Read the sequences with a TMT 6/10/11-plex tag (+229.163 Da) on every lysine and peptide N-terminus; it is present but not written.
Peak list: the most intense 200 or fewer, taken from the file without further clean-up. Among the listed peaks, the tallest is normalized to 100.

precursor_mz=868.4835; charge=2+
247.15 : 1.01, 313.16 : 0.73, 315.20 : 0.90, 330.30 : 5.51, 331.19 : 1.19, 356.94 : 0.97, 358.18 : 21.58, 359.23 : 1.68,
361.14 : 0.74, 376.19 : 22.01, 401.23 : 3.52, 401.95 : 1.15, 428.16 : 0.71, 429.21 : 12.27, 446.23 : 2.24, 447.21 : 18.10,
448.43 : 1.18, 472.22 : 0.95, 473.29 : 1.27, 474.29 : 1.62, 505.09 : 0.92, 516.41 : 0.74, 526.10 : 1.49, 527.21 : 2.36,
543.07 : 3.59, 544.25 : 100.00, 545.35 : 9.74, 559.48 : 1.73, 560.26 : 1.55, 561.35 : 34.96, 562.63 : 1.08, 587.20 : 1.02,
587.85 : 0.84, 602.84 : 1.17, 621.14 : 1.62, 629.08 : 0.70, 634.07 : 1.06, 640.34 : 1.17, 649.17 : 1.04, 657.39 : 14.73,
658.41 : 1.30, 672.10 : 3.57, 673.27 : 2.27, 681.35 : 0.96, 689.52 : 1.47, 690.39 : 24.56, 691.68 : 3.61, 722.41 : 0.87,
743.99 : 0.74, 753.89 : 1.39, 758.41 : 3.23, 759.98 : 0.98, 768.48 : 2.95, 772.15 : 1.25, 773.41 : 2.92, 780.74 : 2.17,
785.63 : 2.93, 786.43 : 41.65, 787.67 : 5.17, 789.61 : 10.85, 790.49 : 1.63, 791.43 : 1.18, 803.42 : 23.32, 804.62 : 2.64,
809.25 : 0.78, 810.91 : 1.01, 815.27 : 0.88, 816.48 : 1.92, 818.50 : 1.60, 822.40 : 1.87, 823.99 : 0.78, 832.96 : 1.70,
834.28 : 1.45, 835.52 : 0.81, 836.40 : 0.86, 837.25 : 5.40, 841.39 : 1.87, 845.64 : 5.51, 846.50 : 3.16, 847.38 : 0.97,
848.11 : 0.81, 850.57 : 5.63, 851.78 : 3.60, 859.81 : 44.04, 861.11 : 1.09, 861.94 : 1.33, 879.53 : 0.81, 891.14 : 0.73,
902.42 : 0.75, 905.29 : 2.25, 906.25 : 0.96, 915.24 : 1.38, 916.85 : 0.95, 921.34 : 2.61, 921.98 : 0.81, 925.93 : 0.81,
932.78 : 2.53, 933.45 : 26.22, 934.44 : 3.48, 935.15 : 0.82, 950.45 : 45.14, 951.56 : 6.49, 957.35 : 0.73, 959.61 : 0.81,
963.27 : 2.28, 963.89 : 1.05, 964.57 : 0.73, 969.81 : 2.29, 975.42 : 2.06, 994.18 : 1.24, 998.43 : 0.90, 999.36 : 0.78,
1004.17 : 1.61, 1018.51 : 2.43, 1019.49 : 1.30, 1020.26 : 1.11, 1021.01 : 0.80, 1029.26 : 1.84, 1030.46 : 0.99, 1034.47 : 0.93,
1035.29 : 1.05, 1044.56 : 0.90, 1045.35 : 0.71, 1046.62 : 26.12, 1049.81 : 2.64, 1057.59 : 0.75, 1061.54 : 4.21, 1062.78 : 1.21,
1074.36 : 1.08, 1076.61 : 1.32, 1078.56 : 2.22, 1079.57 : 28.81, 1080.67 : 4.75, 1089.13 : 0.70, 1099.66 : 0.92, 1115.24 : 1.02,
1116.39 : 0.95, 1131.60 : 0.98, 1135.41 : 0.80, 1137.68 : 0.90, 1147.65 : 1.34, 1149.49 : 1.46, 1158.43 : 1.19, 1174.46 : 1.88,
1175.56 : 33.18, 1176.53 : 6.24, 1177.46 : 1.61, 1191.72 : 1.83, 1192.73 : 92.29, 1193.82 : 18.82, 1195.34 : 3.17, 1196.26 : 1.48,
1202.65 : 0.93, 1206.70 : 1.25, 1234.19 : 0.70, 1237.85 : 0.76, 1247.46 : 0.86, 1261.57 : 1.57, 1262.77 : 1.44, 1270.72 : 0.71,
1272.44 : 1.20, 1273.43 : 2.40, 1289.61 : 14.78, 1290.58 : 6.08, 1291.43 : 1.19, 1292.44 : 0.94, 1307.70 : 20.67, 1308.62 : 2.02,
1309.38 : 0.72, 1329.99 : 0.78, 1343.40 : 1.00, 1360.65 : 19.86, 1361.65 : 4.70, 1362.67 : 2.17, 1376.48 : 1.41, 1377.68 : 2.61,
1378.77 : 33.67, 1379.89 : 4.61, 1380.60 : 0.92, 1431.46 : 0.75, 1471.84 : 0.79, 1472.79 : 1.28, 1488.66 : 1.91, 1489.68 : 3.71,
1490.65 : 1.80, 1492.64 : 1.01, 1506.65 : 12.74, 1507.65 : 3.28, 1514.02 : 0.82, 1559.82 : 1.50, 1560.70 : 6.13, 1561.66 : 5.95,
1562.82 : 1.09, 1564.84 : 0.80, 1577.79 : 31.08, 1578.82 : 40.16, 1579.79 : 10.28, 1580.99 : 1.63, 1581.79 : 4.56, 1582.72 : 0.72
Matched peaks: y1 at 376.19; y2 at 447.21; y3 at 561.35; y4 at 690.39; y5 at 803.42; y6 at 950.45; y7 at 1079.57; y8 at 1192.73; y9 at 1307.70; y10 at 1378.77; b1 at 358.18; b2 at 429.21; b3 at 544.25; b4 at 657.39; b5 at 786.43; b6 at 933.45; b7 at 1046.62; b8 at 1175.56; b9 at 1289.61; b10 at 1360.65; y7-H2O at 1061.54; b3-NH3 at 527.21; b5-H2O at 768.48; a1 at 330.30; a2 at 401.23; a5 at 758.41; a7 at 1018.51; parent-H2O^2+ at 859.81; b3 iso1 at 545.35; b4 iso1 at 658.41; b6 iso1 at 934.44; y6 iso1 at 951.56; y7 iso1 at 1080.67; b8 iso1 at 1176.53; y8 iso1 at 1193.82; y9 iso1 at 1308.62; y10 iso1 at 1379.89
Candidate sequences:
1. QADLEFLENAK, probability 99%
Modifications: only the fixed ones
Theoretical neutral mass: 1734.9558 Da
Bonds covered: 10 of 10
From protein: Protein 4.1 (EPB41, P11171)
Residues: 381-391
Neutral mass: 1734.952 Da
Order not fixed by the main ion series: none

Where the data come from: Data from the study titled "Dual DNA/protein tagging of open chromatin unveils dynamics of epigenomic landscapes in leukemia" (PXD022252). Organism: Homo sapiens. Experimental condition: material: nuclear lysate; extract: streptavidin enrichment of biotin-tagged chromatin proteins. Protease for the digest: trypsin. Fragmentation was carried out by CID, with LTQ Orbitrap as the instrument. MS2 resolution: low (0.5 m/z tolerance).